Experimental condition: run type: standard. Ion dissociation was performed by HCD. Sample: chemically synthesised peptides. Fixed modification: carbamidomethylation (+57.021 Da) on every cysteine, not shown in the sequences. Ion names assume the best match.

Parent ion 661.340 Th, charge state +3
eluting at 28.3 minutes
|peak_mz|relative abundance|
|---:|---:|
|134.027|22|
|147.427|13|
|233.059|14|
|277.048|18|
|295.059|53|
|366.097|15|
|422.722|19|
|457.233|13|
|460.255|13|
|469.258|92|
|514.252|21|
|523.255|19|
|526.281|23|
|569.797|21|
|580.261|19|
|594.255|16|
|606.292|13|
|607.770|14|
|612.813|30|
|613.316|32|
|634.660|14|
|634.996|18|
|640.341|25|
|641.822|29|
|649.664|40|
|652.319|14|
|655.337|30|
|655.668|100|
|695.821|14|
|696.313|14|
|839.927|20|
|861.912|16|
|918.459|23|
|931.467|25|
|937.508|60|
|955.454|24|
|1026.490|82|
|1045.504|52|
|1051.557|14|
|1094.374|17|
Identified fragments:
  422.722 b8^2
  457.233 b9-H2O^2
  460.255 y8-H2O^2
  469.258 y8^2
  514.252 b10-H2O^2
  523.255 b10^2
  526.281 y9^2
  569.797 y10^2
  606.292 b12-H2O^2
  613.316 y11^2
  640.341 y5
  641.822 y12^2
  655.337 parent-H2O^3
  655.668 parent-NH3^3
  839.927 y16^2
  861.912 b16^2
  918.459 b17^2
  931.467 b9
  937.508 y8
  1045.504 b10
  1051.557 y9
Interpretation: FRPLADGSSNPSLHENLK
Reliability: almost certain
Other candidates: none
Formula: C86H136N26O28
Calculated monoisotopic mass: 1981.0017 Da
Matched intensity: 59%